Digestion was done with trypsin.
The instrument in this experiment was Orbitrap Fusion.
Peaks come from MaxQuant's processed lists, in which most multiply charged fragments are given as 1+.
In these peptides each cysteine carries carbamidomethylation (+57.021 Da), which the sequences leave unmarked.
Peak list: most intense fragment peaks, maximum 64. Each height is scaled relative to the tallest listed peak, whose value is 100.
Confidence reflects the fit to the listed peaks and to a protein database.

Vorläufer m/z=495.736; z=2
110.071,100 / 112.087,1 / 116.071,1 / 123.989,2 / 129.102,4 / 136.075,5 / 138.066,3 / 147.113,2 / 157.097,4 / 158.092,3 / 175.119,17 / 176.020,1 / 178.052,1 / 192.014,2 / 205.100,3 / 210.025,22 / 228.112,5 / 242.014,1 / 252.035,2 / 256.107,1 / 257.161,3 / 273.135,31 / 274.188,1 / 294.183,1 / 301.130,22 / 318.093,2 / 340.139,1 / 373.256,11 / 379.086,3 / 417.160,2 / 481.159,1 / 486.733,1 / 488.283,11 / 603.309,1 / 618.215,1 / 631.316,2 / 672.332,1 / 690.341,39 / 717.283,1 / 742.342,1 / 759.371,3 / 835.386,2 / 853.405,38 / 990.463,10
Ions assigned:
ion	m/z
y1	175.119
y2	274.188
y3	373.256
y4	488.283
y5	603.309
y6	690.341
y7	853.405
b2	301.130
b5	618.215
b6	717.283
y1-NH3	158.092
y2-NH3	257.161
y6-H2O	672.332
a2	273.135
precursor-H2O(2+)	486.733
precursor	990.463
int(SDD)	318.093
int(SDDV)	417.160
int(YSDD)	481.159
immonium H	110.071
immonium R-NH3	112.087
immonium Y	136.075
Match: HYSDDVVR [0.99]
Elemental formula: C42H63N13O15
Observed mass: 989.457 Da